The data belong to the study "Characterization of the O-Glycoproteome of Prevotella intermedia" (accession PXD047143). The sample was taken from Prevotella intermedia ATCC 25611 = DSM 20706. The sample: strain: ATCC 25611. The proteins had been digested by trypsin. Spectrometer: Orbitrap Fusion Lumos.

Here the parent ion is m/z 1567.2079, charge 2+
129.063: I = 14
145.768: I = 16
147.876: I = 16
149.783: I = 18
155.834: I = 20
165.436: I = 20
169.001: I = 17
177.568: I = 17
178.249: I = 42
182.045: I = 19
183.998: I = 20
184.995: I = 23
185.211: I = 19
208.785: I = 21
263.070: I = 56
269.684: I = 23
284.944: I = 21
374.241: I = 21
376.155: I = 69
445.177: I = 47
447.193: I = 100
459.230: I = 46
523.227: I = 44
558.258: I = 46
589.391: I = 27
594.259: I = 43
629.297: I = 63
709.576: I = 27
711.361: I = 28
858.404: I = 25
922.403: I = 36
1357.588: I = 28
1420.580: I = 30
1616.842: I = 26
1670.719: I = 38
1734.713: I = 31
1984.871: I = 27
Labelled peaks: b4 = 447.193, b3 = 376.155, b2 = 263.070, y4-CH4SO = 459.230, y4 = 523.227, b5 = 594.259, y15-CH4SO = 1670.719, y8 = 922.403, y15 = 1734.713, y12 = 1420.580, y8-CH4SO = 858.404
Best match: DM(ox)LAFFSLPITFGWAGYYDNIGDM(ox)SNR 90%
Modifications: oxidation on M2 and oxidation on M24
Formula: C143H201N33O43S2
Calculated mass: 3132.3997 Da
Precursor error: +0.5 ppm
Intensity explained: 44%
Bond coverage: 8 of 26
Stretches of unproven order: D1-M2, F6-F12, G13-A15, G16-D19, N20-D23, M24-R27